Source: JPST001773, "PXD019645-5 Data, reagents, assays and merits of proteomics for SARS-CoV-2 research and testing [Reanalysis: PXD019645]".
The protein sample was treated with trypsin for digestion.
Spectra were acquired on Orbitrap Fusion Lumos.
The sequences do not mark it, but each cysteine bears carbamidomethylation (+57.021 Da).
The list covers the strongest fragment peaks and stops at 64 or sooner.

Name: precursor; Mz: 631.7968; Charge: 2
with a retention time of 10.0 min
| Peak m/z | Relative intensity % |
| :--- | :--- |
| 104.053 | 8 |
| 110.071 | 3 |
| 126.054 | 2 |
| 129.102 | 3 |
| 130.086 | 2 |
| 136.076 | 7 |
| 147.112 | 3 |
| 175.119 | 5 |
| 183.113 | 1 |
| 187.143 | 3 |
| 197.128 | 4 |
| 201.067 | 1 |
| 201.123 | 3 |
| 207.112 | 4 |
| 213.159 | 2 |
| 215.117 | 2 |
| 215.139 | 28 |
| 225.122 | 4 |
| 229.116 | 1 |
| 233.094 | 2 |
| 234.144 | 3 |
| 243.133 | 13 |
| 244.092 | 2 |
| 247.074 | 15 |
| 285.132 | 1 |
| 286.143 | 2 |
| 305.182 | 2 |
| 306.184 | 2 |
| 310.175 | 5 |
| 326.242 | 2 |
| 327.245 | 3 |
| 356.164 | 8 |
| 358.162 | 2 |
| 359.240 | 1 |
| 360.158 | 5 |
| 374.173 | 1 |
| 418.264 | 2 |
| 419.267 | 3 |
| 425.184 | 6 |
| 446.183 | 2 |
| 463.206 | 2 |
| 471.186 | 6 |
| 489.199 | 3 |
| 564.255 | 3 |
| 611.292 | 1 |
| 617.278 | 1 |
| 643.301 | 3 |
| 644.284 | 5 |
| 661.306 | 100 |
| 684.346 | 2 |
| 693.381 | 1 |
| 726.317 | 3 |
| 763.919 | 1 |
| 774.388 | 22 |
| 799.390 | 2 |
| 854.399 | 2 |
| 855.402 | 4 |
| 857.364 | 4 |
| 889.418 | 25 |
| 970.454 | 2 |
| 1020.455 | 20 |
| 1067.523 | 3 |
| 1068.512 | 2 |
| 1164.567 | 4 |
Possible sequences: {"ELMDLPTCGAR": "secure"}
Modified residues: only the fixed ones
Theoretical neutral mass: 1261.5795 Da
Error: -0.4 ppm
Explained intensity: 72%
Backbone bonds with an ion: 7 of 10
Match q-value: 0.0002
Observed mass: 1261.579 Da
Stretches of unproven order: E1-L2, C8-A10
Fragment assignments: 104.05 is imm. M, 175.12 is y1, 201.12 is DL-CO internal, 215.14 is a2, 225.12 is b2-H2O, 229.12 is DL internal, 243.13 is b2, 247.07 is MD internal, 356.16 is b3-H2O, 360.16 is LMD internal, 374.17 is b3, 446.18 is y4-NH3, 463.21 is y4, 471.19 is b4-H2O, 489.20 is b4, 564.26 is y5, 643.30 is y6-H2O, 644.28 is y6-NH3, 661.31 is y6, 774.39 is y7, 889.42 is y8, 1020.46 is y9